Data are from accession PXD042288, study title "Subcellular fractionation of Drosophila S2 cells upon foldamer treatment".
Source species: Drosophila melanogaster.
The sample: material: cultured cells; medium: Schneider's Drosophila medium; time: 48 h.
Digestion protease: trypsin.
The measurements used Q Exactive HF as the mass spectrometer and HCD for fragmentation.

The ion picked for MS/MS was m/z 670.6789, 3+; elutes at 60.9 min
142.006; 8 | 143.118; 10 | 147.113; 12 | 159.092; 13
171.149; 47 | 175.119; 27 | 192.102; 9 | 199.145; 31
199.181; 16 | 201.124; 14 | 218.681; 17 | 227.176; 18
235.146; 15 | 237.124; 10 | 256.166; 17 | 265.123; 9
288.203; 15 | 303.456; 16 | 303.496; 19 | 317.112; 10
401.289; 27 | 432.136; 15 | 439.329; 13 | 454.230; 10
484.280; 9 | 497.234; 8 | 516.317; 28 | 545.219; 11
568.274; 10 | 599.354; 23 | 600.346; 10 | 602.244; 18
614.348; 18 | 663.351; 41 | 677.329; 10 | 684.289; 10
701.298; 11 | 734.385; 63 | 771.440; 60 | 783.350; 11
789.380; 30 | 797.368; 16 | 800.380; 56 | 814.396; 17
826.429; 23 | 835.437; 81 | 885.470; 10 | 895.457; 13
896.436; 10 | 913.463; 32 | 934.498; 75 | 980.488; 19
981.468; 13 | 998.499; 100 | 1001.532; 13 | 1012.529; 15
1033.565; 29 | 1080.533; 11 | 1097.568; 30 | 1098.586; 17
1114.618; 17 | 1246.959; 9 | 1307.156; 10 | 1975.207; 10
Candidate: VVGIDNSDIVYTAM(+15.99)DIIR [99%]
Molecular formula: C87H144N22O30S | Mass error: +0.5 ppm | Share of listed intensity explained: 66% | Cleavages seen: 13 of 17 | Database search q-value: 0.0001 | Taxon: Drosophila melanogaster | Precursor neutral mass: 2009.015 Da | Residues the ladder does not order: I4-D5, N6-D8
Peak identities:
- a2, 171.149
- y1, 175.119
- b2, 199.145
- b3, 256.166
- y2, 288.203
- DNS internal, 317.112
- y3, 401.289
- DNSD internal, 432.136
- b5, 484.280
- y4, 516.317
- y5-CH4SO, 599.354
- y5, 663.351
- y6, 734.385
- y7-CH4SO, 771.440
- b8-NH3, 783.350
- b8, 800.380
- y7, 835.437
- a9, 885.470
- b9-H2O, 895.457
- b9-NH3, 896.436
- b9, 913.463
- y8-CH4SO, 934.498
- y8-H2O, 980.488
- y8-NH3, 981.468
- y8, 998.499
- b10, 1012.529
- y9-CH4SO, 1033.565
- y9-NH3, 1080.533
- y9, 1097.568
Apparently also in the isolation window: LLIVIPTWEEK/2 at m/z 670.90, with y1 147.113, b2 227.176, b4 439.329, y6 789.380, y8 1001.532, y9 1114.618